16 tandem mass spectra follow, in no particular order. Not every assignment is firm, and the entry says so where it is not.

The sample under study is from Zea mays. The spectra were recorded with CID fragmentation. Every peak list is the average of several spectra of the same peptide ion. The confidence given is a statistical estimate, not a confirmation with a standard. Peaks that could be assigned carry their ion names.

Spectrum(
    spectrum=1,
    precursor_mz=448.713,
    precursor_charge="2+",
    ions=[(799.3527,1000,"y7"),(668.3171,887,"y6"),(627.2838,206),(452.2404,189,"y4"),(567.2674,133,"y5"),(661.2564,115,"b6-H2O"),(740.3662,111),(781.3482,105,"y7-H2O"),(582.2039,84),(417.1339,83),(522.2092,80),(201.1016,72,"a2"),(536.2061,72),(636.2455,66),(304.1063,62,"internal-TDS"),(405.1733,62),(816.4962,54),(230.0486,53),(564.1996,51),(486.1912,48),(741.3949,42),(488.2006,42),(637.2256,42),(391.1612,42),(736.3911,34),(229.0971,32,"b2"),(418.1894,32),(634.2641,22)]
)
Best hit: PMTDSFAK, probability 0.99
Calculated mass: 895.4110 Da

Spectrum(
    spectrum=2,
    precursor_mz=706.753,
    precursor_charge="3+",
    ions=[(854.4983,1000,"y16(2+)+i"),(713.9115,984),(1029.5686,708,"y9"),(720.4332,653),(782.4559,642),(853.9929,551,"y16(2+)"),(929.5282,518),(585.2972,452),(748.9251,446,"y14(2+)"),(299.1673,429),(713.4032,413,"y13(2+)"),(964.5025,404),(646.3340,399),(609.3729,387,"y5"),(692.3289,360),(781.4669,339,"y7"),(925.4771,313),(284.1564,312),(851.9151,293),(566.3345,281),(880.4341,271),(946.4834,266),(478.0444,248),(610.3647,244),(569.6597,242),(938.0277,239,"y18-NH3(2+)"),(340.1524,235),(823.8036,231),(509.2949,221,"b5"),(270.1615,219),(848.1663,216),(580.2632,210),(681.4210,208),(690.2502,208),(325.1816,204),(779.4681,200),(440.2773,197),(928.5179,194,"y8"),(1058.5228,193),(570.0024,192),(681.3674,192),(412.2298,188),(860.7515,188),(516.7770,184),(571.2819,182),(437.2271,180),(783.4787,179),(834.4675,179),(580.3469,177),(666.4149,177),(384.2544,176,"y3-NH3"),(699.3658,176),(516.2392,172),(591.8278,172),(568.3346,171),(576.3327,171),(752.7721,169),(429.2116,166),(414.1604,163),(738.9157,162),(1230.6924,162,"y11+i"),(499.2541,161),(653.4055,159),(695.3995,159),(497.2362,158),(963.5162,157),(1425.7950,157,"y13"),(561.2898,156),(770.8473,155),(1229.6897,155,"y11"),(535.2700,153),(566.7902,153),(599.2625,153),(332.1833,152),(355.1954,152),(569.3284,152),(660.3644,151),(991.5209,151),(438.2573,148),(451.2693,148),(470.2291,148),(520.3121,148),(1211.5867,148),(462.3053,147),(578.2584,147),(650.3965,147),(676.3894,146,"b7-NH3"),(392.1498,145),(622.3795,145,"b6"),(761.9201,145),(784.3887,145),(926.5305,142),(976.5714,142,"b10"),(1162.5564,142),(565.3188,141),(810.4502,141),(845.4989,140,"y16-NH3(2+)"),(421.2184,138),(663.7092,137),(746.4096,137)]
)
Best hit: LLGQPLAPVSLTFTAAHLLR, probability 0.99
Calculated mass: 2117.2361 Da

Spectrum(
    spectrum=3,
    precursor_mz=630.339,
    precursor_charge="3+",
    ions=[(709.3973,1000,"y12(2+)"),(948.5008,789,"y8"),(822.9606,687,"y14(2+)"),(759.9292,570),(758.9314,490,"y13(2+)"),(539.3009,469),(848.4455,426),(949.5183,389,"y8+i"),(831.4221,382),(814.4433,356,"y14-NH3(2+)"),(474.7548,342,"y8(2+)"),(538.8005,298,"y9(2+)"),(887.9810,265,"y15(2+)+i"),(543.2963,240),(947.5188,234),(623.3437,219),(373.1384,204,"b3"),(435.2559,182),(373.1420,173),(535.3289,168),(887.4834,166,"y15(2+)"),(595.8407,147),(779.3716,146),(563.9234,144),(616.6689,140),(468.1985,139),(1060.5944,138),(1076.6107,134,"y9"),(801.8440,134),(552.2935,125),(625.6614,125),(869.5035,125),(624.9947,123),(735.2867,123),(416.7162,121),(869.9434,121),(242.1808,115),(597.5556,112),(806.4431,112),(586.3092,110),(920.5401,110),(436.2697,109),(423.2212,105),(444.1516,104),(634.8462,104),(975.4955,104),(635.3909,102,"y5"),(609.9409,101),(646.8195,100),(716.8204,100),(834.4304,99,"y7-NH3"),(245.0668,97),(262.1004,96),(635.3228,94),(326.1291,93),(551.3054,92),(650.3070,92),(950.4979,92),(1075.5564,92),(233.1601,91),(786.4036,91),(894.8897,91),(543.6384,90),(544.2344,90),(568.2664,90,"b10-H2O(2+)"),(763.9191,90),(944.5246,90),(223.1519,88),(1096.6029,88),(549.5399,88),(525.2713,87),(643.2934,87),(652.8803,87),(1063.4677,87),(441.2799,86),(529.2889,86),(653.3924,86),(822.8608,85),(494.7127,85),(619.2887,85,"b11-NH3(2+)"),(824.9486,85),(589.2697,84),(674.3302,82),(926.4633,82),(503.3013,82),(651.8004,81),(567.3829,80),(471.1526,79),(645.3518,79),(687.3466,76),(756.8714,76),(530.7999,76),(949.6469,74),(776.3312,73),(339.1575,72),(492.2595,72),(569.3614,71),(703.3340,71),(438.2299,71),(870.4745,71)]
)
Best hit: N[Deamidated]EQVDLLKPDTTVIFR, probability 0.98
Calculated mass: 1887.9942 Da

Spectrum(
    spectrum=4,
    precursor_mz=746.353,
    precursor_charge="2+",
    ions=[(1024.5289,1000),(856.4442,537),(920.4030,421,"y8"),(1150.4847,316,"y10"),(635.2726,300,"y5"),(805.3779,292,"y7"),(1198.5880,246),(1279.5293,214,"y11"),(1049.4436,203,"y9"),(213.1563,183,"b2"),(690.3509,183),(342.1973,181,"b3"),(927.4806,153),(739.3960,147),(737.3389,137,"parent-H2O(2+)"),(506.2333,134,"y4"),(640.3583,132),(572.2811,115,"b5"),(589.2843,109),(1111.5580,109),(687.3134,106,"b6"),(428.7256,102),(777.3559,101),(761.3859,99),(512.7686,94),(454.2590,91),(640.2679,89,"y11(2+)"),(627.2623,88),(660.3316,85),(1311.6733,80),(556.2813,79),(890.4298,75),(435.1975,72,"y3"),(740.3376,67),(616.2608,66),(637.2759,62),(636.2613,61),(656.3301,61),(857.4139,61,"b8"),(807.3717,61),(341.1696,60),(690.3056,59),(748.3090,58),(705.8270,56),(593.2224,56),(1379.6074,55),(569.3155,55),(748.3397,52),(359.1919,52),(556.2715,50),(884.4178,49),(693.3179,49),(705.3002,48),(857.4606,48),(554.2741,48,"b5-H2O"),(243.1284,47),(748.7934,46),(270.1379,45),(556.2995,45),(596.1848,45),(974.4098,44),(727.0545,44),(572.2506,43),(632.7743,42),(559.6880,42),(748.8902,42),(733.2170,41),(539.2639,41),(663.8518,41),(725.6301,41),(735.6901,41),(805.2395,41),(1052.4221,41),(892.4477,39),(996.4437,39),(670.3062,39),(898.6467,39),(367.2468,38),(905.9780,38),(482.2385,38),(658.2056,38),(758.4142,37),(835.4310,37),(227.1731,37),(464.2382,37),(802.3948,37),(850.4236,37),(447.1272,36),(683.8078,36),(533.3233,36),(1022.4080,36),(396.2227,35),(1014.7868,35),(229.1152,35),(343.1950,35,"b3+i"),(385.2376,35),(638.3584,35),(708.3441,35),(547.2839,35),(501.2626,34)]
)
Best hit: LVETEDGIEAMER, probability 0.99
Calculated mass: 1490.6923 Da

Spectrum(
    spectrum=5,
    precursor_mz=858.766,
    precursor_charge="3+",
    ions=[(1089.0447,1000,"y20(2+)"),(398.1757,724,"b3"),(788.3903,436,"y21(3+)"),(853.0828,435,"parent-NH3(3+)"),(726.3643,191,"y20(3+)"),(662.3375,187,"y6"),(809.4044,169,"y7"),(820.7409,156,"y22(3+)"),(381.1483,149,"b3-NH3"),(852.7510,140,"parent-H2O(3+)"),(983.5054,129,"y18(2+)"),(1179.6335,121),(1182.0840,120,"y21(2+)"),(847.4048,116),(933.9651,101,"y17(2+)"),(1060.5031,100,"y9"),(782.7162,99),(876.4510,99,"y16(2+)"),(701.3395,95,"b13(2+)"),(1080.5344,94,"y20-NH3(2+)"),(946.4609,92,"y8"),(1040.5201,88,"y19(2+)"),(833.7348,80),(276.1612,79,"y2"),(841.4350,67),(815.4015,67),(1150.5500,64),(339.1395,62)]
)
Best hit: NPWPNVDAHSGLLLNHFGLSETR, probability 0.99
Calculated mass: 2573.2775 Da

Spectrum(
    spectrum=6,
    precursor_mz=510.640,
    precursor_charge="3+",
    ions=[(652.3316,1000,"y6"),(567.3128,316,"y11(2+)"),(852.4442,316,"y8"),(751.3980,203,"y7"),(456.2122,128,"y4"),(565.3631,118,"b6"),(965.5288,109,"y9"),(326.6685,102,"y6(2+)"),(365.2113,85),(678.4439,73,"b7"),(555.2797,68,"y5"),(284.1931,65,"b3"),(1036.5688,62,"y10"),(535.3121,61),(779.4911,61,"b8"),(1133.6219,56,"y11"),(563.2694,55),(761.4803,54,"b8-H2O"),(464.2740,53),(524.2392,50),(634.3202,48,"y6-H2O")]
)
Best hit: LLGLPAITVPVGHDK, probability 0.99
Calculated mass: 1528.8977 Da

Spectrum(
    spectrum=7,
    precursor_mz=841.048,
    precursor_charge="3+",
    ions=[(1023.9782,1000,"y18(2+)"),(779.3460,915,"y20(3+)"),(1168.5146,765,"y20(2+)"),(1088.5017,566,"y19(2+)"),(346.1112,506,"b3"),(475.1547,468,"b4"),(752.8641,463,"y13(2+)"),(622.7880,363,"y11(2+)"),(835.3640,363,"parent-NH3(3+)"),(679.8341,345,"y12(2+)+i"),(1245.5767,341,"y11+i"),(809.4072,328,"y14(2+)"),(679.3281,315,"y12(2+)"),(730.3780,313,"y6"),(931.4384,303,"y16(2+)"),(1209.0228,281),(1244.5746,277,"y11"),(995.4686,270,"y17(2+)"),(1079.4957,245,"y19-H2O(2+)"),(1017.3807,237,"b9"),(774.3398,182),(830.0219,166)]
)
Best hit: NAC[Carbamidomethyl]EGQDELFIDDGNLHELFGK, probability 0.90
Calculated mass: 2520.1227 Da

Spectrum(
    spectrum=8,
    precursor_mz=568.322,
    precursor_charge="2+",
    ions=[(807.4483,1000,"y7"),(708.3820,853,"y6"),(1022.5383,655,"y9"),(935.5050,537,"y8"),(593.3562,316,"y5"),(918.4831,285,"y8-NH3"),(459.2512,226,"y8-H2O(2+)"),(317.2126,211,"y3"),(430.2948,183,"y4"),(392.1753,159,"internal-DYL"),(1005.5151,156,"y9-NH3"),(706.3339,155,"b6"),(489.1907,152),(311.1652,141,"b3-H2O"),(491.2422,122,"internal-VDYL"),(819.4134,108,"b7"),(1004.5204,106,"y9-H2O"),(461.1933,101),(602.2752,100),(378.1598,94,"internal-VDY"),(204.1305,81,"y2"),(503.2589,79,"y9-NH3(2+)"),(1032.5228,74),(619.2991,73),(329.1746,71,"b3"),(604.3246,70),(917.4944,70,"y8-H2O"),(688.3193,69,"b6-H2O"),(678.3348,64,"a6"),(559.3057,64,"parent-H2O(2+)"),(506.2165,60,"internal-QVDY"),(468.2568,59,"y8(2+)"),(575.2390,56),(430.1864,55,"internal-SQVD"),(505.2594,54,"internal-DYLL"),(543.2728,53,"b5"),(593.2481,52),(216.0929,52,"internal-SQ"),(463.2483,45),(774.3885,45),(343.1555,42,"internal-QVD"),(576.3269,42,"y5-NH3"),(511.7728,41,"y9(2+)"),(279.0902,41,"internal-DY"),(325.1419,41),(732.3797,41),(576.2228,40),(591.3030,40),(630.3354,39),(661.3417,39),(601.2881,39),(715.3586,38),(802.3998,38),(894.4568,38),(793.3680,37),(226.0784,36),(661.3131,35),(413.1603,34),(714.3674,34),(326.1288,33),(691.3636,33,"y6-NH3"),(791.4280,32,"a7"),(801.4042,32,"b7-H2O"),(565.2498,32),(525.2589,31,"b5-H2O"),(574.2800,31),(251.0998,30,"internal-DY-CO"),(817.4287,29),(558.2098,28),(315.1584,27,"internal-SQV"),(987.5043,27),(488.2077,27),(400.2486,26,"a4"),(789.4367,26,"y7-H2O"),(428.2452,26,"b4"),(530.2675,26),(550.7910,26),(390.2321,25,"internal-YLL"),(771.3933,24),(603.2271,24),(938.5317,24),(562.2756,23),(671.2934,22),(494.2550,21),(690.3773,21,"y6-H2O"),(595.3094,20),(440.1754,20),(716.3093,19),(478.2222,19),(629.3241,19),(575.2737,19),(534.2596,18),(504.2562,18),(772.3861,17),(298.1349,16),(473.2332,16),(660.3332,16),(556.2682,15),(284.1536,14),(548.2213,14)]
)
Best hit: LSQVDYLLGK, probability 0.99
Calculated mass: 1134.6285 Da

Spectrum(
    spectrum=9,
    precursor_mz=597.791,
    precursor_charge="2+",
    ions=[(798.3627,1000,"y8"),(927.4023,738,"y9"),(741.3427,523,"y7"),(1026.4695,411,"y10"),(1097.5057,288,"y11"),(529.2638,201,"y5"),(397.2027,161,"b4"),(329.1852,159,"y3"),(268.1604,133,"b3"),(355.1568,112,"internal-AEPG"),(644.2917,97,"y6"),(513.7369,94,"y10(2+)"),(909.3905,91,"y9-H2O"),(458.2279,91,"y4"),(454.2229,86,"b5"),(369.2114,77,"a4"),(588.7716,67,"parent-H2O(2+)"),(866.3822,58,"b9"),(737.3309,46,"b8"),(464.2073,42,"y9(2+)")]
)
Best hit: PAVEGPDAEPGR, probability 0.99
Calculated mass: 1193.5677 Da

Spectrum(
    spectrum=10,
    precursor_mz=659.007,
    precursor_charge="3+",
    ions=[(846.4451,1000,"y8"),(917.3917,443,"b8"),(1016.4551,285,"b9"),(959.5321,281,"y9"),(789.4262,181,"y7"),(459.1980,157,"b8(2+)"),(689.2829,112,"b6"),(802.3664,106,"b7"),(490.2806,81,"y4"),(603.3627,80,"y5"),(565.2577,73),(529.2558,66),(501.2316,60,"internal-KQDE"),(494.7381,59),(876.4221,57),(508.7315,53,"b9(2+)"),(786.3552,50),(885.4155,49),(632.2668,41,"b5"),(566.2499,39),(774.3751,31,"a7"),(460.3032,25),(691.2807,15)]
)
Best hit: MKQDEGLDVIGEGLETLK, probability 0.99
Calculated mass: 1973.9980 Da

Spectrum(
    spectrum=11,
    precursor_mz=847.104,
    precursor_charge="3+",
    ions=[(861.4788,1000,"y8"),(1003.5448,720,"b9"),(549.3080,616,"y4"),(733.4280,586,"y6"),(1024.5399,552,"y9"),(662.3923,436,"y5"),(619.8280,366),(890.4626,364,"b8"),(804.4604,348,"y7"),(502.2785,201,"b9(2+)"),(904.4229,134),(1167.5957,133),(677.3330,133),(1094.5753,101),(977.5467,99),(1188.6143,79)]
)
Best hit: NLHPDVTIIYADYYGAALNIFR, probability 0.90
Calculated mass: 2538.2907 Da

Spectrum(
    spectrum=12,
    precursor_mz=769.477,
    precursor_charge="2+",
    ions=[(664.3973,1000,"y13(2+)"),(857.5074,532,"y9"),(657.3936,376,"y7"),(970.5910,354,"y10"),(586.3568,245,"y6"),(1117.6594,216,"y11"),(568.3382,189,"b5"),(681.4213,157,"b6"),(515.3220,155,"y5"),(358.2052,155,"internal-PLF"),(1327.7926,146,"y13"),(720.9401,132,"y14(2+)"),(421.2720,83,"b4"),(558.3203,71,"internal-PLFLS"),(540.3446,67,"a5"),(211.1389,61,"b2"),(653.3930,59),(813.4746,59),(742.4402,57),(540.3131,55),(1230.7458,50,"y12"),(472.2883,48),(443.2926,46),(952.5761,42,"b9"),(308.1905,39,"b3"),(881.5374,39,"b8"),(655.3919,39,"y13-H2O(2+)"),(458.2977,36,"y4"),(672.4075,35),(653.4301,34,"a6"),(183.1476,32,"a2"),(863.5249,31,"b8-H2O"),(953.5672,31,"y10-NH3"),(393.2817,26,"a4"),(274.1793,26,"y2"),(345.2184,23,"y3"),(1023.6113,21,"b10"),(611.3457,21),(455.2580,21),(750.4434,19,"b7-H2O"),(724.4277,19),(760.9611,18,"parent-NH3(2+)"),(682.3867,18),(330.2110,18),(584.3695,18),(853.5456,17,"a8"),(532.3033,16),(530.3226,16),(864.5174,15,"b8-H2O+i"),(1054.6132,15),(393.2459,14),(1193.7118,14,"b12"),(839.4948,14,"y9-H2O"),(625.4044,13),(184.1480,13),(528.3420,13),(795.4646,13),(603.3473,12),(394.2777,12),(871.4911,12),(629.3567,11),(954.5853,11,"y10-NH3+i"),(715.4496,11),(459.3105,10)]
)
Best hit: PLPLFLSLAAGLAVR, probability 0.99
Calculated mass: 1536.9392 Da

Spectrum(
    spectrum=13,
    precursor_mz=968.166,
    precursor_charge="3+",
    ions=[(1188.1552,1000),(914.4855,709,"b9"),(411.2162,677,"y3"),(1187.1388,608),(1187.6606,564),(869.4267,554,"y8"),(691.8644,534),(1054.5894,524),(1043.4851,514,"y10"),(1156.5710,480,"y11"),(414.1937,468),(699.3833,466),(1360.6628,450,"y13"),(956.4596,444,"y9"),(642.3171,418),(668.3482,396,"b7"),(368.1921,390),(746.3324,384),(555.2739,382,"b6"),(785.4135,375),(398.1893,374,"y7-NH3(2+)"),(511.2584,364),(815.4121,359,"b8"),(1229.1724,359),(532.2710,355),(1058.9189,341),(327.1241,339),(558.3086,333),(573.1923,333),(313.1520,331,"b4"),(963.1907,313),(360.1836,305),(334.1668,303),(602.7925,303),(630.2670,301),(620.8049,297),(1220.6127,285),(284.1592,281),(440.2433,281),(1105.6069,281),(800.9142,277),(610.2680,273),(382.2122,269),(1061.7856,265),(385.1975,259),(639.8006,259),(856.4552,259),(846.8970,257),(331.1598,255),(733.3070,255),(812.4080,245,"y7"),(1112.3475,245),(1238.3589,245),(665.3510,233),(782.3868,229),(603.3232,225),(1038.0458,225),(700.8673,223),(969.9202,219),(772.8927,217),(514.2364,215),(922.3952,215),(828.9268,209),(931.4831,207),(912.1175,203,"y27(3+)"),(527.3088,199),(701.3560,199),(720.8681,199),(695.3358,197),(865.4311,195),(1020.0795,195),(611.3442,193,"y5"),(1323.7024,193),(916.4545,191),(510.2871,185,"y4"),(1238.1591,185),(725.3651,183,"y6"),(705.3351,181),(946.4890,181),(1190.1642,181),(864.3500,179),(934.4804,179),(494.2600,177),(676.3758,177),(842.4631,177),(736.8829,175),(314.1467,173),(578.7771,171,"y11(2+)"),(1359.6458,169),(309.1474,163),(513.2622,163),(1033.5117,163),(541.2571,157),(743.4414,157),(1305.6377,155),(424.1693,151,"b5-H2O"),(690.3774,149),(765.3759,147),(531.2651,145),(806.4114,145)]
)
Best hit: PAGSELLFVTQGTVAAGFISSGSNTVYTK, probability 0.99
Calculated mass: 2901.4760 Da

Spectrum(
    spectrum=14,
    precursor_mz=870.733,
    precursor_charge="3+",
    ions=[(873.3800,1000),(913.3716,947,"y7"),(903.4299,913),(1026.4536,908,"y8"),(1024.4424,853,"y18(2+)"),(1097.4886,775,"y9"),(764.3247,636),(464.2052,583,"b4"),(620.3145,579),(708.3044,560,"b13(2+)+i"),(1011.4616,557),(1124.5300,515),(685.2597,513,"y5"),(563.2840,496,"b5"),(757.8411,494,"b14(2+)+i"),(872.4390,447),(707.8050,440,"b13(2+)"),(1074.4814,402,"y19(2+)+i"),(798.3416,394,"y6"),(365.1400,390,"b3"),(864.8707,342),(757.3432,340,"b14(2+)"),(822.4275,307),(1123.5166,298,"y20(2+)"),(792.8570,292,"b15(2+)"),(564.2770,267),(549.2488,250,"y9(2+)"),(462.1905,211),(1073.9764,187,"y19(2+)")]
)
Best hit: NSYVVPHSESADQVAIDIDYHHN, probability 0.90
Calculated mass: 2609.1783 Da

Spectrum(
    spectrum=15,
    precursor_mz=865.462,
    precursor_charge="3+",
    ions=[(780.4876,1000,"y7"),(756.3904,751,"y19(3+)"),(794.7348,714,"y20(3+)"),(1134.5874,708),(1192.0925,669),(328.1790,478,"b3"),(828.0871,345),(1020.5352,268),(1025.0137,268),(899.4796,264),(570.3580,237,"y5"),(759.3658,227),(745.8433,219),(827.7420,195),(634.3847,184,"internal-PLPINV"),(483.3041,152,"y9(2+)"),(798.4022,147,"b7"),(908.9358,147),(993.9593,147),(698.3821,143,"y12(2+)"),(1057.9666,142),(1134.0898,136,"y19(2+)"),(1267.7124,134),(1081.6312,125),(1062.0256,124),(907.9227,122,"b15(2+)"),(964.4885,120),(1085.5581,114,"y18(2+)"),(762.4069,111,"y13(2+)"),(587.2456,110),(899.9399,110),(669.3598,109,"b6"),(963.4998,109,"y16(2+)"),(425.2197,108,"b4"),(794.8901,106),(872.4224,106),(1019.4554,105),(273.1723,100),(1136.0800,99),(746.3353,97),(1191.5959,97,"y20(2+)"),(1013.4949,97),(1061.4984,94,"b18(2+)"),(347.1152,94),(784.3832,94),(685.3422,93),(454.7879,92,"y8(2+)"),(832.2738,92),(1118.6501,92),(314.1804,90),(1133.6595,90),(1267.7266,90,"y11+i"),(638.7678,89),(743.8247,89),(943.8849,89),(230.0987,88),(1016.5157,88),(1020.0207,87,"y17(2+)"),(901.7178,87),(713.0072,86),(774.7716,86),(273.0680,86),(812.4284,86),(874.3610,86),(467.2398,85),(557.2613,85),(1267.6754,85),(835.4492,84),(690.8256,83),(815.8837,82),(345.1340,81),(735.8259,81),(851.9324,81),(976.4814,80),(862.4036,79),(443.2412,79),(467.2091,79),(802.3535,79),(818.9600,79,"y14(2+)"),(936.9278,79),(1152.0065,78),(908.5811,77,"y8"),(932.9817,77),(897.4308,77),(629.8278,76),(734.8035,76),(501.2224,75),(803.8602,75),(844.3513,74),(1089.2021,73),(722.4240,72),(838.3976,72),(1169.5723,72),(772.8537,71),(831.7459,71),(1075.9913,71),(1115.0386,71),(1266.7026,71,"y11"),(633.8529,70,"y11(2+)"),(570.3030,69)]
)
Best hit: LVDPMLEC[Carbamidomethyl]LKEWDGKPLPINVK, probability 0.99
Calculated mass: 2593.3648 Da

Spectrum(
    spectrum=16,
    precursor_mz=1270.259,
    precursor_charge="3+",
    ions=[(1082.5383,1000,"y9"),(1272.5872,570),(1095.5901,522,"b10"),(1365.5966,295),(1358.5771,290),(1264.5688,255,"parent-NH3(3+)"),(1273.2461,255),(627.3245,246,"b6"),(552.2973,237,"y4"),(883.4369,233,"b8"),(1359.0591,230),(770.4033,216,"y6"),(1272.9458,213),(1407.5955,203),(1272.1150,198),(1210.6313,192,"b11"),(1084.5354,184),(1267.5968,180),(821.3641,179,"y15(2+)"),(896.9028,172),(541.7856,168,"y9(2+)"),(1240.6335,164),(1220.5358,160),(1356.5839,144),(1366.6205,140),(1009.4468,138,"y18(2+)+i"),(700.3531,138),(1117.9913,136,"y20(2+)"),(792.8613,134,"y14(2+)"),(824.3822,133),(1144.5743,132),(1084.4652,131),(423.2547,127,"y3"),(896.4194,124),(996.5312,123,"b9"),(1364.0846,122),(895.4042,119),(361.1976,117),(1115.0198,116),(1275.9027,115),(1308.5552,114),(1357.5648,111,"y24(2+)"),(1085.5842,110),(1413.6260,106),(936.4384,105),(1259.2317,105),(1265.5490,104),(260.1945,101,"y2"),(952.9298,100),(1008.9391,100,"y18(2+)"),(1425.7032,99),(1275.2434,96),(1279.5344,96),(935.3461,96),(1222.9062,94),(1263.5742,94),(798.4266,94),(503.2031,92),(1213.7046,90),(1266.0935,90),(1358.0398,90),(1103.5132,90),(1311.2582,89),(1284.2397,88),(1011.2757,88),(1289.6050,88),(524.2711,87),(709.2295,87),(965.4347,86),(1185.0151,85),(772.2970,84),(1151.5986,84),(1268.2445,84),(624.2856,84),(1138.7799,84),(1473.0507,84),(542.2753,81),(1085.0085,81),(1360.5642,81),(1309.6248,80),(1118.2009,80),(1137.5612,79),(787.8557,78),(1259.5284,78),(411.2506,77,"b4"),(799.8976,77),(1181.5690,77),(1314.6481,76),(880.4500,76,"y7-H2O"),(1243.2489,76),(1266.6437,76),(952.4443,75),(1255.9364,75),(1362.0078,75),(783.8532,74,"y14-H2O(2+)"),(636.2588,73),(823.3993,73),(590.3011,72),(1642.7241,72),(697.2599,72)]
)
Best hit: PISLSEQQLVDC[Carbamidomethyl]GFAFNNFGC[Carbamidomethyl]N[Deamidated]GGLPSQAFEYIK, probability 0.65; else PISLSEQQLVDC[Carbamidomethyl]GFAFNN[Deamidated]FGC[Carbamidomethyl]NGGLPSQAFEYIK, probability 0.10; else PISLSEQQLVDC[Carbamidomethyl]GFAFN[Deamidated]NFGC[Carbamidomethyl]NGGLPSQAFEYIK, probability 0.10
Same sequence; the site is what is uncertain.
Source protein: Cysteine proteinase 2 (CCP2, Q10717)
Location: 187-220